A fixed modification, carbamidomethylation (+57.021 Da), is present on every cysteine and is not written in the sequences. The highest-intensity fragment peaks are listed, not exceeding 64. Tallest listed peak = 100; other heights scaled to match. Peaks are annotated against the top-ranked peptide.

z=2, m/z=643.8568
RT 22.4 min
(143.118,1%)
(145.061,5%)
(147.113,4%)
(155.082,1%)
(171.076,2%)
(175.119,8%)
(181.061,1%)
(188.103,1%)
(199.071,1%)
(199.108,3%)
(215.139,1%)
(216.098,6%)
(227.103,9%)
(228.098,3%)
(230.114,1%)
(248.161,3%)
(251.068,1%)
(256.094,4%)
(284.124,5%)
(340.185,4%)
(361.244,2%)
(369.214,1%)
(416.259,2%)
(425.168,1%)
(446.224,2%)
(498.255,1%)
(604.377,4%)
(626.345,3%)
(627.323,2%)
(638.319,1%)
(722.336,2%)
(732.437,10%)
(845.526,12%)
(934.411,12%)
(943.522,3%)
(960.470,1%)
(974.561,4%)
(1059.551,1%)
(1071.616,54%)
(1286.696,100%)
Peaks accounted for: y1 +K = 147.113 | y5 = 604.377 | y6 +Q = 732.437 | y7 +I = 845.526 | y8 +E = 974.561 | y9 +P = 1071.616 | b2 +TN = 216.098 | b2-NH3 = 199.071 | b4-NH3 = 425.168 | a2 = 188.103 | PEI internal = 340.185
Suggested sequence: TNPEIQSTLRK
Chance of being right: 99%
Modified residues: none; Theoretical neutral mass: 1285.6990 Da; Cleavages seen: 6 of 10; Protein: Caspase-14 (CASP14, P31944); Protein's organism: Homo sapiens; Observed mass: 1285.699 Da

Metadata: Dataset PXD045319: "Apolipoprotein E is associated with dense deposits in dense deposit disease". Biological source: Homo sapiens. The enzyme used for digestion was trypsin.